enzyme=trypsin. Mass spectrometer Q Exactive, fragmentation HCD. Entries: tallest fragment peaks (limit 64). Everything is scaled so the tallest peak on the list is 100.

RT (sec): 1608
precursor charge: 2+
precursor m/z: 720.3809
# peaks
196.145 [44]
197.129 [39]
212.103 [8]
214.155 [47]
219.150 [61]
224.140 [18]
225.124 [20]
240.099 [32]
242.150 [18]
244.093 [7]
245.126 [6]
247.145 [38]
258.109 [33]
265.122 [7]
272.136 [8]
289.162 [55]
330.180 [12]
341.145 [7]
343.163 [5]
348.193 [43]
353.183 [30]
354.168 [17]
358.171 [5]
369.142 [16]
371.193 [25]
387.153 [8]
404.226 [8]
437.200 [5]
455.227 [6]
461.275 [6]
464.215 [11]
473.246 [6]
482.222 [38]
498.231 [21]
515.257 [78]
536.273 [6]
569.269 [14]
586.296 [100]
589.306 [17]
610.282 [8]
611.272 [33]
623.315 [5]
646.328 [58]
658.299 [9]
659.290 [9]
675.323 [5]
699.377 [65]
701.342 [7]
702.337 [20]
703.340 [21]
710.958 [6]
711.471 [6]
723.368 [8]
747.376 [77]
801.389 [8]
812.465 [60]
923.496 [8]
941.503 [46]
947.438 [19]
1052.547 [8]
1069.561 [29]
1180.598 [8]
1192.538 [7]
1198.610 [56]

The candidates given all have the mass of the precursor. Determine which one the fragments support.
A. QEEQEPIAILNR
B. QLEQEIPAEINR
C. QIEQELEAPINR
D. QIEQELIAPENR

D: QIEQELIAPENR. For the b and y ions, the match counts are 3 for A, 8 for B, 8 for C and 10 for D.

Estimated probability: 99%
Peaks accounted for:
  214.155 a2
  224.140 b2-H2O
  225.124 b2-NH3
  240.099 int. EQ-H2O
  242.150 b2
  244.093 int. EN
  258.109 int. EQ
  272.136 y2-NH3
  289.162 y2
  341.145 int. PEN
  353.183 b3-H2O
  354.168 b3-NH3
  369.142 int. EQE-H2O
  371.193 b3
  387.153 int. EQE
  482.222 b4-NH3
  498.231 y4-NH3
  515.257 y4
  569.269 y5-NH3
  586.296 y5
  610.282 b5-H2O
  611.272 b5-NH3
  699.377 y6
  723.368 b6-H2O
  812.465 y7
  923.496 y8-H2O
  941.503 y8
  1052.547 y9-NH3
  1069.561 y9
  1180.598 y10-H2O
  1198.610 y10